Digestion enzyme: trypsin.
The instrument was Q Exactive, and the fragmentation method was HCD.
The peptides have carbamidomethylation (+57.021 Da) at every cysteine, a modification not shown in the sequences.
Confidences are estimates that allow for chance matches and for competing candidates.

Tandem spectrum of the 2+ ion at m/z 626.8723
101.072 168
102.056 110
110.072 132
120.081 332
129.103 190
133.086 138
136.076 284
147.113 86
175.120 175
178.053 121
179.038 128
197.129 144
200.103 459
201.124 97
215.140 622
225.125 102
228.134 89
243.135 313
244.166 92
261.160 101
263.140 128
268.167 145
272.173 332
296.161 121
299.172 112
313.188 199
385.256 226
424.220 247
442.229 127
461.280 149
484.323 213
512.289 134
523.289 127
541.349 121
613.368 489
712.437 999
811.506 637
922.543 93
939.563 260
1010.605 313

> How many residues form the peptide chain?
The peptide has 11 residues.

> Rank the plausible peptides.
{"ELAQVVEVLPR": "very high"}

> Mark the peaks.
175.12 [y1] | 272.17 [y2] | 385.26 [y3] | 484.32 [y4] | 613.37 [y5] | 712.44 [y6] | 811.51 [y7] | 939.56 [y8] | 1010.61 [y9] | 243.14 [b2] | 442.23 [b4] | 922.54 [y8-NH3] | 461.28 [y8-H2O^2+] | 225.13 [b2-H2O] | 296.16 [b3-H2O] | 424.22 [b4-H2O] | 523.29 [b5-H2O] | 102.06 [a1] | 215.14 [a2] | 200.10 [internal AQ] | 228.13 [internal QV] | 299.17 [internal AQV] | 313.19 [internal LAQ] | 101.07 [immonium Q]